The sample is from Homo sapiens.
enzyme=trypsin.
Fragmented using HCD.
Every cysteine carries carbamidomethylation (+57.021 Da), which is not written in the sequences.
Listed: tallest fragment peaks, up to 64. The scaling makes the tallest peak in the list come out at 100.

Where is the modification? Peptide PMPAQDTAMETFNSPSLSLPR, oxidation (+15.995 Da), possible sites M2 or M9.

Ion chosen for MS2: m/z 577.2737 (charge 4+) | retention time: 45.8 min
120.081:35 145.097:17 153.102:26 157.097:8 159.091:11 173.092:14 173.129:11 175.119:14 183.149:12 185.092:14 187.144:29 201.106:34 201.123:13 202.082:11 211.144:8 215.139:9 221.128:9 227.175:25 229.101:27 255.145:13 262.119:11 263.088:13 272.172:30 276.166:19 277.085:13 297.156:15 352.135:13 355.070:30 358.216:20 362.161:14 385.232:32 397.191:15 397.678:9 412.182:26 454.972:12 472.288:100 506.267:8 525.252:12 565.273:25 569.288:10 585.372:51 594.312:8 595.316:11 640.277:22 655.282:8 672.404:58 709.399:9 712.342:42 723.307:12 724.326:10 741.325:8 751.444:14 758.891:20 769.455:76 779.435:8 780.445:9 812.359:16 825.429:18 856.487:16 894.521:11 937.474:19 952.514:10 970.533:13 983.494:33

The modification is on M9: PMPAQDTAM(+15.99)ETFNSPSLSLPR. Looking at b2+ at 229.101, b6+ at 640.277 and b8+ at 812.359, the match is with M9, not with M2.

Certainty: very strong, 99%
Annotated peaks: 175.119 is y1+, 272.172 is y2+, 472.288 is y4+, 585.372 is y5+, 672.404 is y6+, 769.455 is y7+, 385.232 is y7++, 856.487 is y8+, 970.533 is y9+, 229.101 is b2+, 397.191 is b4+, 525.252 is b5+, 640.277 is b6+, 741.325 is b7+, 812.359 is b8+, 255.145 is y2-NH3+, 751.444 is y7-H2O+, 952.514 is y9-H2O+, 723.307 is b7-H2O+, 201.106 is a2+, 145.097 is internal-TA-CO, 157.097 is internal-SP-CO, 173.092 is internal-TA, 173.129 is internal-SL-CO, 183.149 is internal-LP-CO, 185.092 is internal-SP, 201.123 is internal-SL, 202.082 is internal-NS, 211.144 is internal-LP, 262.119 is internal-FN, 277.085 is internal-M(+15.99)E, 297.156 is internal-PAQ, 412.182 is internal-PAQD, 120.081 is Imm-F